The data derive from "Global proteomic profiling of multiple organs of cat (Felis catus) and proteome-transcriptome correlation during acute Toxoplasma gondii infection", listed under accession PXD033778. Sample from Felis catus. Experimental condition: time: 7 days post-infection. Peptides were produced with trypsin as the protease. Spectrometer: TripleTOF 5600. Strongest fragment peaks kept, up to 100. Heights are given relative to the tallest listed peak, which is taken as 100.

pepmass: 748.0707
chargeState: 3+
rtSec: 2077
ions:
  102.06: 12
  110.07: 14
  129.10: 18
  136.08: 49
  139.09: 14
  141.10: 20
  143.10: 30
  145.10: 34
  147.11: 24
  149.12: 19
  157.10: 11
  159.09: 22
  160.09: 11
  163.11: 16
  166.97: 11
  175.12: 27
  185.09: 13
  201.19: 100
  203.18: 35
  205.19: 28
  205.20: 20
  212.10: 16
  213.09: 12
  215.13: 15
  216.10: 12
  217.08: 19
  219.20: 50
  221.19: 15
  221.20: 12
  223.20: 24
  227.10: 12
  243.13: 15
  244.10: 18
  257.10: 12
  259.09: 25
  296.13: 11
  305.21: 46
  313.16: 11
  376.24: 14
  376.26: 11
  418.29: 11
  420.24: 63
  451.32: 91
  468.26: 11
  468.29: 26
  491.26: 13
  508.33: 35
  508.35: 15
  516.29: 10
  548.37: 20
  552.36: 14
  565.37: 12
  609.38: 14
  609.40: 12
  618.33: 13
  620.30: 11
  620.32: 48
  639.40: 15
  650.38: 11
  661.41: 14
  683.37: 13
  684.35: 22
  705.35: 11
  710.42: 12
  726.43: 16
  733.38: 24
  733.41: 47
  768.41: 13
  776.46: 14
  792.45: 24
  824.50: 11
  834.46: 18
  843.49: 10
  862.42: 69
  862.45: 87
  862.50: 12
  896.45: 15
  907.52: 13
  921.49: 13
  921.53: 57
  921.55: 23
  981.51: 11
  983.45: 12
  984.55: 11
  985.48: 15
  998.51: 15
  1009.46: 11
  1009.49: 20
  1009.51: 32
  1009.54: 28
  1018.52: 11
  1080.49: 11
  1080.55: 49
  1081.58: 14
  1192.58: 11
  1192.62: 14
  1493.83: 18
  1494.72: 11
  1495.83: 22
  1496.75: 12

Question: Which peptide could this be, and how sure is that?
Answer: [iTRAQ8plex]-DAELEFAIQPNTTGK[iTRAQ8plex]
P(correct): 0.99

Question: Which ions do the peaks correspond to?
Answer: y_1 451.32 | y_2 508.35 | y_3 609.38 | y_4 710.42 | y_6 921.53 | b_1 420.24 | b_3 620.32 | b_4 733.41 | b_5 862.45 | b_6 1009.51 | b_7 1080.55 | y_7-H2O^2+ 516.29 | a_6 981.51 | whole tag 305.21

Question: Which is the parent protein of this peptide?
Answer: FERM domain-containing protein (MSN, A0ABI7X2K5), residues 89 to 103 (other genes whose proteins hold it: 2).